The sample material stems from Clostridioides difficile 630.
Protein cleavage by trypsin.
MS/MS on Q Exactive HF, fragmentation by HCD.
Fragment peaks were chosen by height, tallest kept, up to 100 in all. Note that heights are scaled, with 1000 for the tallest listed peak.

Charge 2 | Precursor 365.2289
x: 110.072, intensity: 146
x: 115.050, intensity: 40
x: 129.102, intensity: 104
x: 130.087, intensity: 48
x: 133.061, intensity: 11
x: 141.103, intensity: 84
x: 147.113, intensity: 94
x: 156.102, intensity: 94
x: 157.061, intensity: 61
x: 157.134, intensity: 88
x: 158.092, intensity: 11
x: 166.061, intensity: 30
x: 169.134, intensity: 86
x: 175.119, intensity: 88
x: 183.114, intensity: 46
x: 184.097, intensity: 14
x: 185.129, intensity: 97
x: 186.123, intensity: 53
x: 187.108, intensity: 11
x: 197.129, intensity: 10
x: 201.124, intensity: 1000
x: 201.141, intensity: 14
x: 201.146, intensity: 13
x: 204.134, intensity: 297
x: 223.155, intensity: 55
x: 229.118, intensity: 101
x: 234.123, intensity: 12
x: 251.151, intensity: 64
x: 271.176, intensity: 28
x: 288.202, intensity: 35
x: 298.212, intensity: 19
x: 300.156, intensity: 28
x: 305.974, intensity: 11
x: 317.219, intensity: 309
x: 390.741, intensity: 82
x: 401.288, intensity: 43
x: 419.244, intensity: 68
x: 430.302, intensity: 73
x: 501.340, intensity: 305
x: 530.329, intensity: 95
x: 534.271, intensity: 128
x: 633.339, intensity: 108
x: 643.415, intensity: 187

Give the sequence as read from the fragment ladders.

Since the precursor at m/z 365.2289 has charge 2+, its neutral mass is 728.443 Da.

Take water plus a proton (19.018) as the start and read the y series from the C-terminus:
y1 147.113: +128.095 = K
y2 204.134: +57.021 = G
y3 317.219: +113.085 = L/I
y4 430.302: +113.083 = L/I
y5 501.340: +71.038 = A
Final y -> MH+: 228.11 = maybe D + L/I, or E + V, or M + P; order not shown

Stepping through the b ions from the N-terminus, beginning from a proton (1.007):
b2 229.118: +228.111 = maybe D + L/I, or E + V, or M + P; order not shown
b3 300.156: +71.038 = A

Combined: [228.111]ALLGK. These steps give only the mass of each gap. L = Leu or Ile.

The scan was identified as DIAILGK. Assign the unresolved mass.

- DI: calculated 228.111, observed 228.111
Peptide mass: 728.443 Da (calculated).

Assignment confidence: 98%
Fragment annotation:
147.113  y1
204.134  y2
317.219  y3
430.302  y4
501.340  y5
229.118  b2
300.156  b3
129.102  y1-H2O
130.087  y1-NH3
186.123  y2-H2O
187.108  y2-NH3
201.124  a2
157.134  int(IA-CO)
185.129  int(IA)
298.212  int(IAI)